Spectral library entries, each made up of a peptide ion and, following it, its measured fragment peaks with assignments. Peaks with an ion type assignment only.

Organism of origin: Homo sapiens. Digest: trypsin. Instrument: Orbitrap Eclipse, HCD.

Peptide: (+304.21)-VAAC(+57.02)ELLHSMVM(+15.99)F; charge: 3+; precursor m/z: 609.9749
```text
  (110.071, 27) "imm. H"
  (120.080, 61) "imm. F"
  (166.086, 26) "y1"
  (225.097, 10) "int HS"
  (243.133, 6) "int EL"
  (247.110, 78) "int VM(+15.99)"
  (249.122, 28) "y2-CH4SO"
  (305.213, 6) "whole tag"
  (313.121, 17) "y2"
  (356.138, 6) "int HSM"
  (404.281, 21) "b1"
  (455.205, 5) "int HSMV"
  (475.318, 28) "b2"
  (546.355, 32) "b3"
  (566.262, 6) "y5-CH4SO"
  (599.830, 52) "b8^2"
  (634.341, 86) "b9-H2O^2"
  (643.346, 100) "b9^2"
  (699.861, 39) "b10-H2O^2"
  (703.321, 6) "y6-CH4SO"
  (706.384, 13) "b4"
  (708.866, 23) "b10^2"
  (758.400, 21) "b11^2"
  (835.427, 37) "b5"
  (920.517, 5) "a6"
  (948.510, 38) "b6"
  (1061.594, 49) "b7"
```
ID confidence: 99%

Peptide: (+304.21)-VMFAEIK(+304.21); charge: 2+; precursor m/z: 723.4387
```text
  (120.080, 3) "imm. F"
  (251.121, 3) "int MF-CO"
  (279.116, 4) "int MF"
  (305.214, 51) "whole tag"
  (348.155, 6) "int FAE"
  (350.153, 5) "int MFA"
  (376.287, 47) "a1"
  (404.282, 100) "b1"
  (451.319, 72) "y1"
  (479.196, 8) "int MFAE"
  (507.328, 5) "a2"
  (535.323, 58) "b2"
  (564.404, 37) "y2"
  (654.396, 14) "a3"
  (675.435, 7) "y3-H2O"
  (682.391, 49) "b3"
  (693.446, 24) "y3"
  (725.434, 5) "a4"
  (753.428, 38) "b4"
  (764.483, 28) "y4"
  (854.476, 9) "a5"
  (882.470, 74) "b5"
  (911.551, 17) "y5"
  (967.560, 3) "a6"
  (995.554, 25) "b6"
  (1042.591, 28) "y6"
```
ID confidence: 99%

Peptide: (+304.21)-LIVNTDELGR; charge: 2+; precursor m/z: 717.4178
```text
  (112.087, 3) "imm. R-NH3"
  (158.092, 15) "y1-NH3"
  (175.119, 29) "y1"
  (198.087, 5) "int NT-H2O"
  (214.118, 4) "int VN"
  (215.114, 12) "y2-NH3"
  (216.098, 7) "int NT"
  (217.082, 4) "int TD"
  (232.140, 9) "y2"
  (245.077, 6) "int DE"
  (305.214, 20) "whole tag"
  (328.198, 10) "y3-NH3"
  (331.125, 4) "int NTD"
  (345.224, 44) "y3"
  (346.124, 4) "int TDE"
  (390.303, 21) "a1"
  (418.298, 53) "b1"
  (456.256, 11) "y4-H2O"
  (460.167, 9) "int NTDE"
  (474.267, 100) "y4"
  (503.387, 5) "a2"
  (531.382, 40) "b2"
  (572.267, 5) "y5-NH3"
  (589.293, 10) "y5"
  (630.450, 27) "b3"
  (672.324, 4) "y6-H2O"
  (690.341, 8) "y6"
  (744.493, 13) "b4"
  (787.357, 11) "y7-NH3"
  (804.383, 13) "y7"
  (903.451, 23) "y8"
  (960.566, 14) "b6"
  (1016.535, 29) "y9"
  (1089.609, 11) "b7"
```
ID confidence: 99%

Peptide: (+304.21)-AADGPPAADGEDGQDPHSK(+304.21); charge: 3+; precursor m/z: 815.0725
```text
  (110.071, 14) "imm. H"
  (207.124, 21) "int PH-CO"
  (235.119, 56) "int PH"
  (240.135, 9) "int PAA"
  (305.214, 20) "whole tag"
  (338.209, 65) "y3^2"
  (348.256, 10) "a1"
  (376.252, 29) "b1"
  (377.730, 16) "y4-H2O^2"
  (386.735, 57) "y4^2"
  (447.288, 18) "b2"
  (451.320, 33) "y1"
  (520.341, 11) "y2-H2O"
  (538.352, 100) "y2"
  (562.315, 77) "b3"
  (619.336, 97) "b4"
  (675.411, 24) "y3"
  (772.463, 88) "y4"
  (884.477, 24) "b7"
  (1070.547, 16) "b9"
```
ID confidence: 99%